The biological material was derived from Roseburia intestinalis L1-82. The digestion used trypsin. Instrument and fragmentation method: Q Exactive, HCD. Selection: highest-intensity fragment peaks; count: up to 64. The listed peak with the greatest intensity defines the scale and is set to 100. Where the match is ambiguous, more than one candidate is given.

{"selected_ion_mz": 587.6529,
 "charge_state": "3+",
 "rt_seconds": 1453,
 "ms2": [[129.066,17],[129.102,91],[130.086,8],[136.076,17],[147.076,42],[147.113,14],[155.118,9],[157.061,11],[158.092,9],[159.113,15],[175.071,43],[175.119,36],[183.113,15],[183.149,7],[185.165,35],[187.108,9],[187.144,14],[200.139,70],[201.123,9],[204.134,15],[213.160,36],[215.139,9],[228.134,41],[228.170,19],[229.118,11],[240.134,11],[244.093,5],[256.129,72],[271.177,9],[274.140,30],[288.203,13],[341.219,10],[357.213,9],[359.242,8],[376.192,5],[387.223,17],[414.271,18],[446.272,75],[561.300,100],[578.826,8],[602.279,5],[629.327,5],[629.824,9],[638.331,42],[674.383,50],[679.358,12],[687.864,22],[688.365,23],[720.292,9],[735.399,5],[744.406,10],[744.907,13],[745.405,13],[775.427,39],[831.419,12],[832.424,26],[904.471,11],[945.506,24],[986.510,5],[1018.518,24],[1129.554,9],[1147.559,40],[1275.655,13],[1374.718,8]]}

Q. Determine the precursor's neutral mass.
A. First m/z − 1.00728, then × 3: 1759.937 Da.

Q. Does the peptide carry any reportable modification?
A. No, none to report.

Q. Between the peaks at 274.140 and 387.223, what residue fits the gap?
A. The step is 113.083; leucine or isoleucine (L/I) has residue mass 113.084 and matches it.

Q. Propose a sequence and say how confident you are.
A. SSVIVKENETLDSALR
Match confidence: 99%

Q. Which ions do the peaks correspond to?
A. 175.119 y1 +R | 288.203 y2 +L | 359.242 y3 +A | 446.272 y4 +S | 561.300 y5 +D | 674.383 y6 +L | 775.427 y7 +T | 904.471 y8 +E | 1018.518 y9 +N | 1147.559 y10 +E | 1275.655 y11 +K | 638.331 y11²⁺ | 1374.718 y12 +V | 687.864 y12²⁺ | 744.406 y13²⁺ +I | 175.071 b2 +SS | 274.140 b3 +V | 387.223 b4 +I | 986.510 b9 | 158.092 y1-NH3 | 271.177 y2-NH3 | 1129.554 y10-H2O | 629.327 y11-H2O²⁺ | 679.358 y12-NH3²⁺ | 735.399 y13-H2O²⁺ | 157.061 b2-H2O | 256.129 b3-H2O | 147.076 a2 | 159.113 int SV-CO | 185.165 int VI-CO | 187.108 int SV | 187.144 int TL-CO | 201.123 int LD-CO | 213.160 int VI | 215.139 int TL | 228.170 int VK | 229.118 int LD | 244.093 int EN | 357.213 int VKE | 688.365 y12²⁺+i | 744.907 y13²⁺+i | 745.405 y13²⁺+2i

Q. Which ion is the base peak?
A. Ion y5 is the peak at m/z 561.300: the last 5 residues (DSALR), charge 1+.

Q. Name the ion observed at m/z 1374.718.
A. Ion: y12. m/z: 1374.718. Corresponds to the last 12 residues (VKENETLDSALR), charge 1+.

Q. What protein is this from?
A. Small ribosomal subunit protein bS21 (rpsU, C7G830), residues 2 to 17.

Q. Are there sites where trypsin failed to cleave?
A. Yes, 1; the enzyme did not cut after K6.